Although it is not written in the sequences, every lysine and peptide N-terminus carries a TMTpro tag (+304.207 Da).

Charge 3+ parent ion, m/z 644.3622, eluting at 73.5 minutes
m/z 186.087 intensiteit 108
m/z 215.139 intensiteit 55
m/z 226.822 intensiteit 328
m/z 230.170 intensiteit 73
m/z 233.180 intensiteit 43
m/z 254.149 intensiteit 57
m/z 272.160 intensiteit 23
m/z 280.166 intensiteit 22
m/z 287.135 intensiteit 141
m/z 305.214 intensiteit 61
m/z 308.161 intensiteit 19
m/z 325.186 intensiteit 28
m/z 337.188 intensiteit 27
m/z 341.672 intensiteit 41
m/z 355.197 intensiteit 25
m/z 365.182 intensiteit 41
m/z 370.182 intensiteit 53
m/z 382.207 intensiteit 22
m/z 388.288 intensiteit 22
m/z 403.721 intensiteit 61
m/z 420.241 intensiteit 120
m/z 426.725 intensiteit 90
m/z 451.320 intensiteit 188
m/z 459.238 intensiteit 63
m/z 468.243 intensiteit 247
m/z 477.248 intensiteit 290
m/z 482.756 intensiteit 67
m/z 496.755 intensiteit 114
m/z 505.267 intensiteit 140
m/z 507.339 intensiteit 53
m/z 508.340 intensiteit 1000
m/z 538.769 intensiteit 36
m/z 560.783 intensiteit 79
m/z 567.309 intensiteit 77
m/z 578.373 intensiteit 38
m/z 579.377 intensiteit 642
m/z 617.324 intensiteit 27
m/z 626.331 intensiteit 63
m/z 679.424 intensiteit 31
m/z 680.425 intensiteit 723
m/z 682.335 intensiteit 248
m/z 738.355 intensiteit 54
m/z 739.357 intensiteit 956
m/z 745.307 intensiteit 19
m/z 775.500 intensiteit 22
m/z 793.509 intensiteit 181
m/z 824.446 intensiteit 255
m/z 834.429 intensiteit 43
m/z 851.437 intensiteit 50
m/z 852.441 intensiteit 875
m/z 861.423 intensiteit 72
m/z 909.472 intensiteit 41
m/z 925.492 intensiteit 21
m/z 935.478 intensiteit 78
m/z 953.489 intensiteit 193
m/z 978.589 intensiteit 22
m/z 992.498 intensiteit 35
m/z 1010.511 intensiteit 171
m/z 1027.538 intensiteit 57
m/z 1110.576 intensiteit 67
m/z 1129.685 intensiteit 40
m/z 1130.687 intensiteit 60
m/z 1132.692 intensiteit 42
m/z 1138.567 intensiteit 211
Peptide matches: {"DFDGLTGQLTAGK": 0.99}
Modified residues: only the fixed ones
Explained intensity: 72%
Bond coverage: 12 of 12
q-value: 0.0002
Source protein: DNA topoisomerase 1 (topA, Q6MP96)
Taxon: Bdellovibrio bacteriovorus
Order taken from the database: none
Fragment assignments:
- y1 +K, 451.320
- y2 +G, 508.340
- y3 +A, 579.377
- y4 +T, 680.425
- y5 +L, 793.509
- y7 +GQ, 978.589
- b1 +D, 420.241
- b2 +F, 567.309
- b3 +D, 682.335
- b4 +G, 739.357
- b5 +L, 852.441
- b6 +T, 953.489
- b7 +G, 1010.511
- b8 +Q, 1138.567
- y5-H2O, 775.500
- b5-H2O, 834.429
- b6-H2O, 935.478
- b7-H2O, 992.498
- a5, 824.446
- a6, 925.492
- a8, 1110.576
- int(GQ), 186.087
- int(LT), 215.139
- int(GLT-H2O), 254.149
- int(GLT), 272.160
- int(TGQ), 287.135
- cleaved tag, 305.214

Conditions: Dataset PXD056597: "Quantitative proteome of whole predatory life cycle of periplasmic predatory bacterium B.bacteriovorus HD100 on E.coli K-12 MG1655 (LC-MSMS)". The biological material was derived from Bdellovibrio bacteriovorus HD100. Sample conditions: strain: HD100 and K-12 MG1655; material: cell pellet; genotype: wild type; medium: Ca/HEPES buffer. Protein digestion was performed with trypsin. For these measurements the instrument was Orbitrap Fusion Lumos.